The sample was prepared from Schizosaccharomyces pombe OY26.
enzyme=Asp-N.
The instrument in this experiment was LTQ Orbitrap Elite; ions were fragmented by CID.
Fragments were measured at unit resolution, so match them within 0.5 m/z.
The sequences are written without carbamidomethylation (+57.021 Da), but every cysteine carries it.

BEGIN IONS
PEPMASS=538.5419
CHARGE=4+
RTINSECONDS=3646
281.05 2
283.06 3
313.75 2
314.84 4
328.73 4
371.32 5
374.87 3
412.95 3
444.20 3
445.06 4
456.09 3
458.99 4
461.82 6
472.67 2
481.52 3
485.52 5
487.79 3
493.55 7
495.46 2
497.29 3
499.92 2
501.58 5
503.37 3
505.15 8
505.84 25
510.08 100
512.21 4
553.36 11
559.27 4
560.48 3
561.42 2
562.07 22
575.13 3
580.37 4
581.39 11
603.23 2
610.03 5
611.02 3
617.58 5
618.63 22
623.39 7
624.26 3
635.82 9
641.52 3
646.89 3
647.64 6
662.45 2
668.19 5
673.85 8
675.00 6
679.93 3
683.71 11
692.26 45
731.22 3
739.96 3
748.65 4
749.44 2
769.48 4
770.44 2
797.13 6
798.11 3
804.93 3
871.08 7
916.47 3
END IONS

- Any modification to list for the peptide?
  No.

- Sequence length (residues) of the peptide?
  A total of 18 residues.

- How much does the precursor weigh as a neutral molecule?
  The m/z less the proton mass (1.00728), all multiplied by 4, is 2150.138 Da.

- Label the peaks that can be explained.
  562.07 -> y9++, 618.63 -> y10++, 692.26 -> y11++, 559.27 -> b5, 769.48 -> b7, 916.47 -> b8, 770.44 -> b7 isotope

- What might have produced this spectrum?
  1. DPAKFPLFIHTQKRNPQN - 0.99

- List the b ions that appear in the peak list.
  b5, b7 and b8.

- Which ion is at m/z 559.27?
  Assignment for m/z 559.27: b5, i.e. the first 5 residues (DPAKF), charge 1+.